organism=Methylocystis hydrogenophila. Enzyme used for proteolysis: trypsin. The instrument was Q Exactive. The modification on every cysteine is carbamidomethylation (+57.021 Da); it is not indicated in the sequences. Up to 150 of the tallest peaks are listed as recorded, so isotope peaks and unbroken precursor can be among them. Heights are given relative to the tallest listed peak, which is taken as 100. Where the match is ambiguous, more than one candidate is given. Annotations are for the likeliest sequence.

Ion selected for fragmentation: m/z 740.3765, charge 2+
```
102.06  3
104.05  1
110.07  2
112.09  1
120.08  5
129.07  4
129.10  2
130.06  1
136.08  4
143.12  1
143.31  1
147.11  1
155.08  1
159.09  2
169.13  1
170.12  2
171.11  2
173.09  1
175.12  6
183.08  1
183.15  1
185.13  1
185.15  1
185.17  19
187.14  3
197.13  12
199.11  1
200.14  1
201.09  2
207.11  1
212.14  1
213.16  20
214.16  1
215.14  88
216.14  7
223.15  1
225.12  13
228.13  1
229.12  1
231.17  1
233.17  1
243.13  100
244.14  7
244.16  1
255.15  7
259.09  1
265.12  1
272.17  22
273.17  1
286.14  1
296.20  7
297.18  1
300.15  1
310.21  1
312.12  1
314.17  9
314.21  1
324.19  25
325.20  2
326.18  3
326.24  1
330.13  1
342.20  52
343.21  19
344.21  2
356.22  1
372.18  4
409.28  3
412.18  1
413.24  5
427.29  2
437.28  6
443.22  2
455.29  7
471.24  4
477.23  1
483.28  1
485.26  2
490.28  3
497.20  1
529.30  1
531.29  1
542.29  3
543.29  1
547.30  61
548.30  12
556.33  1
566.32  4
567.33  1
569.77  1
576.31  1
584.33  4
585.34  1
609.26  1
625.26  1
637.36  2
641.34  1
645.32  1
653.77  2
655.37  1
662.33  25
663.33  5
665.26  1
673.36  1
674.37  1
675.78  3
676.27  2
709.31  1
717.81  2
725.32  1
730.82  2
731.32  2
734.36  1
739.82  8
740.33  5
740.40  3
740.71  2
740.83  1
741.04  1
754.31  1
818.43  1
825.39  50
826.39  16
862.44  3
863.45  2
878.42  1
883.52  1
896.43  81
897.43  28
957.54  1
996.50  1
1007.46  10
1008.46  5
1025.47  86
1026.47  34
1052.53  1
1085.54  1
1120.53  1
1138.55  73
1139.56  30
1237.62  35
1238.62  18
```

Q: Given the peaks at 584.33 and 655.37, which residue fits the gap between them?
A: Peak-to-peak difference 71.04; matches alanine (A), residue mass 71.04.

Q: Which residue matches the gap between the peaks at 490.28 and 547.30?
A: It works out to 57.02, which fits glycine (G) (residue mass 57.02).

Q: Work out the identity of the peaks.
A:
102.06	a1
112.09	imm(R-17)
120.08	imm(F)
136.08	imm(Y)
173.09	int EA-28
175.12	y1
183.08	int EA-18
185.17	int IV-28
201.09	int EA
213.16	int IV
214.16	int IV isotope
215.14	a2
216.14	a2 isotope
225.12	b2-18
243.13	b2
244.14	b2 isotope
255.15	y2-17
272.17	y2
273.17	y2 isotope
314.17	int LEA
314.21	a3
324.19	b3-18
325.20	y3-18
326.18	y3-17
326.24	int IVL
342.20	b3
343.21	b3 isotope
344.21	b3 2nd isotope
413.24	int VLEA
427.29	a4
437.28	b4-18
455.29	b4
490.28	y4
547.30	y5
548.30	y5 isotope
556.33	a5
566.32	b5-18
584.33	b5
585.34	b5 isotope
637.36	b6-18
655.37	b6
662.33	y6
663.33	y6 isotope
818.43	b7
825.39	y7
826.39	y7 isotope
878.42	y8-18
896.43	y8
897.43	y8 isotope
1007.46	y9-18
1008.46	y9-18 isotope
1025.47	y9
1026.47	y9 isotope
1138.55	y10
1139.56	y10 isotope
1237.62	y11
1238.62	y11 isotope

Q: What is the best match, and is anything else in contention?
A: EIVLEAYDGFAPR [confident, 99%]